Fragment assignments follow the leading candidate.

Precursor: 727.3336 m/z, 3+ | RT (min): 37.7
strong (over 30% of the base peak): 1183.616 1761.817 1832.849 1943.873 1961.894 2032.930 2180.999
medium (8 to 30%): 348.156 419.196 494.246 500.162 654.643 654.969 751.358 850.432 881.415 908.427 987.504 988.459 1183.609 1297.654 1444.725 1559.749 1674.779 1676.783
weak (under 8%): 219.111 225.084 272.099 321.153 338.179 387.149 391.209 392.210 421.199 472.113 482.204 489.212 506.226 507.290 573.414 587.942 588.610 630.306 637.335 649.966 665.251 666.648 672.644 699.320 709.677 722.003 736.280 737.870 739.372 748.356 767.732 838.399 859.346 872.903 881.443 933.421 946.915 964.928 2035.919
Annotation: 219.11 is b2, 348.16 is b3, 419.20 is b4, 494.25 is y9(2+), 506.23 is b5, 507.29 is y5, 736.28 is b7, 751.36 is y7, 850.43 is y8, 872.90 is y16-NH3(2+), 881.42 is y16(2+), 1183.61 is y11, 1297.65 is y12, 1444.73 is y13, 1559.75 is y14, 1674.78 is y15, 1761.82 is y16, 1832.85 is y17, 1943.87 is y18-H2O, 1961.89 is y18, 2032.93 is y19
Candidate sequences:
  FAEASDDFNPVHVDEAFAAK (prob. 99%)
Formula: C98H138N24O33; Intensity explained: 67%; Bonds covered: 13 of 19; Observed mass: 2178.979 Da

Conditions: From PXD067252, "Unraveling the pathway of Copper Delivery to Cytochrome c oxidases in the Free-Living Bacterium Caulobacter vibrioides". The analysed material came from Caulobacter vibrioides NA1000. Conditions of this sample: strain: NA1000; material: whole cells. The protein sample was treated with trypsin for digestion. MS/MS acquired on timsTOF Pro.